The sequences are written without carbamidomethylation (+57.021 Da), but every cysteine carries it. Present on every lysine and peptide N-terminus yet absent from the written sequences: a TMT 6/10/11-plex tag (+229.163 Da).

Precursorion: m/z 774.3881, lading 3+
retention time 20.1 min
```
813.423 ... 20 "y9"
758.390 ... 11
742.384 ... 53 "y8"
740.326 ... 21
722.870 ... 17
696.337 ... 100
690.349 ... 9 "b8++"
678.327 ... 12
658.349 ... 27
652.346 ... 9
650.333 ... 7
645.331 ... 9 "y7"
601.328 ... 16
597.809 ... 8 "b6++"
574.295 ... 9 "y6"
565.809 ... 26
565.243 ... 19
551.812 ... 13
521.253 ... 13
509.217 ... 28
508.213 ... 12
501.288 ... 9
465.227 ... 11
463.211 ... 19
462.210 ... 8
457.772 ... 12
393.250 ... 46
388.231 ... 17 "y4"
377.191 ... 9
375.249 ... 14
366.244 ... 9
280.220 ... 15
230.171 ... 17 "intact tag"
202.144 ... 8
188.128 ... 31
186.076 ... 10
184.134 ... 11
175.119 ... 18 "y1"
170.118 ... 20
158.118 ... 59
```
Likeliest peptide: KM[Oxidation]DESEANEAPAGEAAAR (0.90)
Modifications: oxidation on M2
Precursor error: +2.3 ppm
Share of listed intensity explained: 20%
Backbone bonds with an ion: 8 of 17
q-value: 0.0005
Source protein: Oxidation resistance protein 1 (Oxr1, Q4KMM3)
Measured neutral mass: 2320.142 Da
Residues the ladder does not order: K1-E6, A7-N8, G13-E14

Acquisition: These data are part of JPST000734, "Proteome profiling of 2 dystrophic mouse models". The sample under study is from Mus musculus. Sample details: strain: C57BL/6 background; material: tibialis anterior muscle; health: mixed: healthy and Duchenne muscular dystrophy models; time: 16 weeks of age; multiplexed genotypes: wild type, mdx, mdx52 (3 mice each); fraction: IEF fraction 34. The proteins were cleaved with trypsin. Precursors were fragmented using HCD; instrument: Q Exactive.